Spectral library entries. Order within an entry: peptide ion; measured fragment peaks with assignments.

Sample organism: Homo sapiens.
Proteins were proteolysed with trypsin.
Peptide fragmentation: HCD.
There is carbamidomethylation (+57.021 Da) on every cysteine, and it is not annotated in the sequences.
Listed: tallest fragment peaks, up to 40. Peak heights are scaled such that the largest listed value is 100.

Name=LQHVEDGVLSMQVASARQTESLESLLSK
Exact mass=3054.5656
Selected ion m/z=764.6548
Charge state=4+
m/z (Th)|Rel. Int.|annotation
101.0720|12|Imm-Q
102.0559|10|Imm-E
104.0538|30|Imm-M
110.0723|14|Imm-H
120.0817|34|
129.1032|29|y(1)-H2O
130.0870|13|y(1)-NH3
136.0766|20|
143.0826|11|
147.1137|23|y(1)
173.1295|11|LS-CO internal
191.0860|14|SM-CO internal
201.1245|19|LS internal
219.0808|11|SM internal
229.1194|12|VE internal
234.1462|40|y(2)
260.1081|16|MQ internal
347.2310|17|y(3)
379.2107|12|b(3)
425.7279|13|
530.7780|12|b(10)-H2O(2+)
547.3472|14|y(5)
610.3342|11|
731.4040|11|y(13)(2+)
772.3583|16|
774.9190|28|y(14)(2+)
779.3716|19|b(7)
807.4007|10|
810.4385|100|y(15)(2+)
859.9720|65|y(16)(2+)
878.4390|57|b(8)
915.4915|21|y(17)-NH3(2+)
924.0021|57|y(17)(2+)
928.4503|12|
949.4077|11|
989.5222|16|y(18)(2+)
991.5209|20|b(9)
1033.0377|30|y(19)(2+)
1060.5496|15|b(10)-H2O
1078.5558|16|b(10)
Certainty: almost certain

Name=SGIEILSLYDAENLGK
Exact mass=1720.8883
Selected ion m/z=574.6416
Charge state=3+
m/z (Th)|Rel. Int.|annotation
110.0723|5|
119.0500|6|
120.0817|14|
129.1031|21|y(1)-H2O
130.0871|8|y(1)-NH3
133.0867|16|
136.0765|100|Imm-Y
147.1138|11|y(1)
173.1295|17|LS-CO internal
183.1141|6|LS-H2O internal
183.1501|6|
187.0724|6|DA internal
201.1246|18|LS internal
204.1355|18|y(2)
211.1453|5|
215.1406|8|IE-CO internal
221.1291|5|
229.1195|7|
243.1362|10|IE internal
251.1035|6|YD-CO internal
258.1465|11|b(3)
279.0986|10|YD internal
315.1314|7|AEN internal
317.2198|9|y(3)
369.1783|7|b(4)-H2O
387.1892|19|b(4)
430.1578|6|DAEN internal
431.2635|14|y(4)
439.1842|5|
456.2064|5|
482.2631|6|b(5)-H2O
500.2739|11|b(5)
560.3087|12|y(5)
569.2939|16|
631.3440|23|y(6)
632.8718|8|
682.3792|9|b(7)-H2O
746.3727|39|y(7)
878.4564|5|
909.4367|21|y(8)
Certainty: almost certain

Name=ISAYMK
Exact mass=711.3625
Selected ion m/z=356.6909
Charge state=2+
m/z (Th)|Rel. Int.|annotation
110.0724|2|
129.1030|19|y(1)-H2O
130.0868|10|y(1)-NH3
133.0865|10|
136.0665|2|
136.0764|36|Imm-Y
136.0860|3|
147.1134|18|y(1)
159.0776|2|SA internal
173.1297|15|a(2)
183.1145|3|b(2)-H2O
201.1242|8|b(2)
207.1127|7|AY-CO internal
213.9935|2|
226.1541|2|
235.1085|10|AY internal
237.9909|3|
267.1170|2|
269.9793|3|
270.9756|3|
277.1195|3|
278.1545|38|y(2)
281.9797|3|
284.0102|12|
285.0105|30|
286.0115|49|
287.0085|49|
304.0226|3|
305.0192|2|
322.1409|38|SAY internal
325.2140|2|
359.0309|14|
363.1826|3|
375.0802|4|
441.2191|15|y(3)
512.2544|26|y(4)
581.2810|2|y(5)-H2O
586.7238|2|
599.2888|100|y(5)
609.2723|4|
Certainty: almost certain